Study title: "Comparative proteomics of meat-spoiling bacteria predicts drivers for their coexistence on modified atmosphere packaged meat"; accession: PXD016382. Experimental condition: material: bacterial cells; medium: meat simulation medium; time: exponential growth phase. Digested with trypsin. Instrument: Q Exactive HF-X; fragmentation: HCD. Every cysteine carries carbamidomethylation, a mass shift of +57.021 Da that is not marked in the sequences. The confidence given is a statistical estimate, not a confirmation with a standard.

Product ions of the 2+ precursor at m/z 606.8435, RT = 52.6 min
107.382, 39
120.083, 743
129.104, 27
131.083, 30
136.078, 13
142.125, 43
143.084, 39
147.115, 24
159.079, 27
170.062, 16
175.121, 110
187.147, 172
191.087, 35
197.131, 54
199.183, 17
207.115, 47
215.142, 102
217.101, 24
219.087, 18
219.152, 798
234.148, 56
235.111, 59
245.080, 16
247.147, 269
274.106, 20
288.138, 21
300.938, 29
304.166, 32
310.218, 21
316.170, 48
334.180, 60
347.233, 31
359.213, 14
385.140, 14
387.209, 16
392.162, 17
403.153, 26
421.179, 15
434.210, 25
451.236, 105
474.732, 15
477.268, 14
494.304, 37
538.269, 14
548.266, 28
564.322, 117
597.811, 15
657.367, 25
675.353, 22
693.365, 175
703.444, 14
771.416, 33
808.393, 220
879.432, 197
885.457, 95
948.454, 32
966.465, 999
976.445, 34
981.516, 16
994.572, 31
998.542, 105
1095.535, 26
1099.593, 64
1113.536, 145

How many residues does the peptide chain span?
10 amino acid residues.

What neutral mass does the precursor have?
Result 1211.672 Da; calc: (m/z − 1.00728) × 2.

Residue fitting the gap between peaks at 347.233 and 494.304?
The peaks are 147.071 apart, matching phenylalanine (F) with residue mass 147.068.

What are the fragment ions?
y1 +K	147.115
y2 +S	234.148
y3 +L	347.233
y4 +F	494.304
y5 +Y	657.367
y6 +N	771.416
y7 +N	885.457
y8 +L	998.542
y9 +T	1099.593
b2 +IT	215.142
y1-H2O	129.104
y8-NH3	981.516
b2-H2O	197.131
b3-H2O	310.218
a2	187.147
internal NNY	392.162
internal NYFL	538.269
imm F	120.083
imm Y	136.078

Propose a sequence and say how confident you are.
ITLNNYFLSK [confident, 99%]
Likely co-fragmented peptide: VFSADEIFER, charge 2, m/z 606.81; its peaks: y1 175.121, b2 247.147, y2 304.166, b3 334.180, y3 451.236, y4 564.322, y5 693.365, y6 808.393, y7 879.432, y8 966.465, y9 1113.536